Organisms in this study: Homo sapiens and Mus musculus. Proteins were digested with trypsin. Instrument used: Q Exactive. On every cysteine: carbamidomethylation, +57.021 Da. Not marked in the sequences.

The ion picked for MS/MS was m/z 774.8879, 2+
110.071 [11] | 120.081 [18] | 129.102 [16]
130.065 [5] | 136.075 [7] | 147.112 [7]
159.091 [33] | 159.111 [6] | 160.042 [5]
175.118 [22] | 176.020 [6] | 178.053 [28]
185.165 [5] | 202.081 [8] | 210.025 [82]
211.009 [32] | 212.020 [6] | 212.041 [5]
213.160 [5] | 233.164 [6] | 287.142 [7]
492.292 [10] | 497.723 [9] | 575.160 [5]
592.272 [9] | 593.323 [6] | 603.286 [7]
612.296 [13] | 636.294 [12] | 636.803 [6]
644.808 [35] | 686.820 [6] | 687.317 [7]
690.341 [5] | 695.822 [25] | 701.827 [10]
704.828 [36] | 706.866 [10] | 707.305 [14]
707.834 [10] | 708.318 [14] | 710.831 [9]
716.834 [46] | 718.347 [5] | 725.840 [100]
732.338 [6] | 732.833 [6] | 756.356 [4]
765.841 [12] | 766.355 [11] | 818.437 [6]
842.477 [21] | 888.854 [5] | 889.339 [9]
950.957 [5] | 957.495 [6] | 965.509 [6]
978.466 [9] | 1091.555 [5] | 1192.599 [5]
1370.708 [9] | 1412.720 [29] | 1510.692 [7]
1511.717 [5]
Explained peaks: F immonium = 120.08 | y1 = 175.12 | a2 = 233.16 | b5 = 592.27 | y12-NH3^2 = 636.29 | y12^2 = 644.81 | b6 = 707.31 | y13^2 = 718.35 | y8 = 842.48 | y9 = 957.50
Match: LFPPDDSPLPVSSR, carrying a sodium ion in place of a proton (+21.982 Da) at an undetermined site - 40%